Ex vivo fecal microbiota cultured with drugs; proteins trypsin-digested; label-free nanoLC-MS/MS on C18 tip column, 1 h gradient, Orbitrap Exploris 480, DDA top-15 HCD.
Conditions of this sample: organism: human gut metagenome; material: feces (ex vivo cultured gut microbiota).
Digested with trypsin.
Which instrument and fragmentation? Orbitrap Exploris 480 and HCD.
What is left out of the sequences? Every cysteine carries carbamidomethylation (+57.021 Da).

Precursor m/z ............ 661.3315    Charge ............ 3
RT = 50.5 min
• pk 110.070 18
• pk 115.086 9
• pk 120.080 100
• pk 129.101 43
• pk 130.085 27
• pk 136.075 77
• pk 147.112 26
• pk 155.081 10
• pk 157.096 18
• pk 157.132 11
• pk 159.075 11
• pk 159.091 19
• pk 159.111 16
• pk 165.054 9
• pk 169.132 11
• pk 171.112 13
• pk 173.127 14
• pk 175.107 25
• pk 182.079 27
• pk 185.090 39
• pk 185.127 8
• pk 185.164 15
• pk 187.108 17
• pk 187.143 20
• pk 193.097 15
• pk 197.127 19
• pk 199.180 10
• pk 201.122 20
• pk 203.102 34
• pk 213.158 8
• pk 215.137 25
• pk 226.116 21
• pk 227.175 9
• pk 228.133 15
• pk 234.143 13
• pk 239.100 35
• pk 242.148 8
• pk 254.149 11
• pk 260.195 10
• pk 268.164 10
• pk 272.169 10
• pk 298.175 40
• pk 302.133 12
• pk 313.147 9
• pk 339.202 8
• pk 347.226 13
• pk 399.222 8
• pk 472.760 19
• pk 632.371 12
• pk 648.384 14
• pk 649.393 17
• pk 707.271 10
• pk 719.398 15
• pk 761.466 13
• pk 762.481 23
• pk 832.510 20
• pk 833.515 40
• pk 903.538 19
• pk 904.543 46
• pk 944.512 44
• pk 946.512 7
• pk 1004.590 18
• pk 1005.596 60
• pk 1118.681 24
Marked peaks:
mz,ion
120.080,F immonium
944.512,y8
129.101,y1-H2O
130.085,y1-NH3
147.112,y1
472.760,y8²⁺
228.133,b2
719.398,y6
632.371,y5
268.164,y4²⁺
707.271,b6
313.147,internal PQS
339.202,internal LPQ
Likeliest peptide: VQDGCFFALPQSPQLFK
Estimated probability: 0.90
Modifications: only the fixed ones
Chemical formula: C92H136N22O25S
Calculated monoisotopic mass: 1980.9768 Da
Matched intensity: 25%